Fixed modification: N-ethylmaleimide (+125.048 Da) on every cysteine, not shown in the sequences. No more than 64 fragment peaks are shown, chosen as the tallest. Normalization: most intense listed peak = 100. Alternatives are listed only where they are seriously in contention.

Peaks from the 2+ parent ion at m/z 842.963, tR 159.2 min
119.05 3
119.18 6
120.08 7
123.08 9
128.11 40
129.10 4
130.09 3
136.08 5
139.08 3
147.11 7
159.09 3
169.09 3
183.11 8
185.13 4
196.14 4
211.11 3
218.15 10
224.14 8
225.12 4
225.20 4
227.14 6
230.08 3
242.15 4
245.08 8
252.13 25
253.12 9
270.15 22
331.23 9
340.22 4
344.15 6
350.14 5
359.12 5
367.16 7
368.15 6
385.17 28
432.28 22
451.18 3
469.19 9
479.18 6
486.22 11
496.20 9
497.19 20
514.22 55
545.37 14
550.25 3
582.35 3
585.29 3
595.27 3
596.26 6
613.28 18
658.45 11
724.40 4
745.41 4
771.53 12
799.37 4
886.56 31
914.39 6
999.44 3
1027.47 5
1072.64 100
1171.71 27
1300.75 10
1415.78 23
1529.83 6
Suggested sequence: not identified
Measured neutral mass: 1683.911 Da

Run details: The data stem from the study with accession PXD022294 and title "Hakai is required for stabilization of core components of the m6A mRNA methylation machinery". Origin (species): Drosophila melanogaster. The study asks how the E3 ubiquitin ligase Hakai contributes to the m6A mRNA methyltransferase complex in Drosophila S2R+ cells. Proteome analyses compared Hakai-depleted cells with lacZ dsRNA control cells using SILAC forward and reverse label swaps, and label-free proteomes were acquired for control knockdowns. Recorded for this sample: strain: S2R+; material: cells; silac mix: Hakai knockdown (heavy) vs lacZ control knockdown (light), forward. Protein cleavage by trypsin. MS2 spectra: HCD, acquired on Q Exactive Plus.